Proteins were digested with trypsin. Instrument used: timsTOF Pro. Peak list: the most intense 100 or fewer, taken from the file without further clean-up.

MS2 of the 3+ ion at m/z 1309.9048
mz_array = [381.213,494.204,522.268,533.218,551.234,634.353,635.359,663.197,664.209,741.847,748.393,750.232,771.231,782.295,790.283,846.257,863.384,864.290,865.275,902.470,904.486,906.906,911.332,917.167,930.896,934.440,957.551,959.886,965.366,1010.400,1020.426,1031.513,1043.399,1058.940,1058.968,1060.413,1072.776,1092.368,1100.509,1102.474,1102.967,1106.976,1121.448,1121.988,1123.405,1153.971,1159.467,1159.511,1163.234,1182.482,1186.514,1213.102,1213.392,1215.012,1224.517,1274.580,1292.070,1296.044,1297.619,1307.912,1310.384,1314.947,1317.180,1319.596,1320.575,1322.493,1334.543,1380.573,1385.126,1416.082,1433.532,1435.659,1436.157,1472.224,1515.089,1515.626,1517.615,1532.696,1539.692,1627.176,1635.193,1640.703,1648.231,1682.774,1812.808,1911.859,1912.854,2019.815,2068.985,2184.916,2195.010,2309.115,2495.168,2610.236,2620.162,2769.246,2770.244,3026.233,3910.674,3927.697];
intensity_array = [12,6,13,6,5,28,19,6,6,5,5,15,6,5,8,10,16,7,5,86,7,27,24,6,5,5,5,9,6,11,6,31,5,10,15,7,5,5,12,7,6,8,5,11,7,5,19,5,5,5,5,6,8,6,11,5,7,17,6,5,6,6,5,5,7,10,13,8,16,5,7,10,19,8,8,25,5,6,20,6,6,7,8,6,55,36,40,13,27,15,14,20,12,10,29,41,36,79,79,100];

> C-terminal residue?
The residue is lysine (K).

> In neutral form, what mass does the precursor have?
3926.693 Da, the result of (m/z minus 1.00728) times 3.

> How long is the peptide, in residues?
Its length is 38 residues.

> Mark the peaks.
ion	m/z
y3+	381.213
y6+	634.353
y7+	748.393
y9+	902.470
y10+	1031.513
y13+	1319.596
y14++	741.847
y15+	1539.692
y16++	863.384
y17+	1812.808
y17++	906.906
y18+	1911.859
y22+	2309.115
y24+	2495.168
y26+	2769.246
y26++	1385.126
y29++	1532.696
b6+	663.197
b7+	750.232
b9+	864.290
b11+	1060.413
b12+	1159.467
b14+	1433.532
b29+	3026.233
b9-H2O+	846.257
b22-H2O+	2184.916
precursor+	3927.697
SWGY internal	494.204
PGNPGV internal	522.268
y6+ M+1	635.359
y18+ M+1	1912.854
y26+ M+1	2770.244

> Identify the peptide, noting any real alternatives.
DSC(+57.02)QGDSGGPVVC(+57.02)NGELQGVVSWGYGC(+57.02)AEPGNPGVYAK (confident, 99%)

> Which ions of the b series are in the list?
b6, b7, b9, b11, b12, b14 and b29.

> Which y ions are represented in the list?
y3, y6, y7, y9, y10, y13, y14, y15, y16, y17, y18, y22, y24, y26 and y29.

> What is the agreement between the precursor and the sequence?
Using the theoretical m/z of 1309.9051, one obtains an error of -0.2 ppm.

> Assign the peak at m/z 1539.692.
m/z 1539.692 = y15+; the last 15 residues (GYGCAEPGNPGVYAK), charge 1+.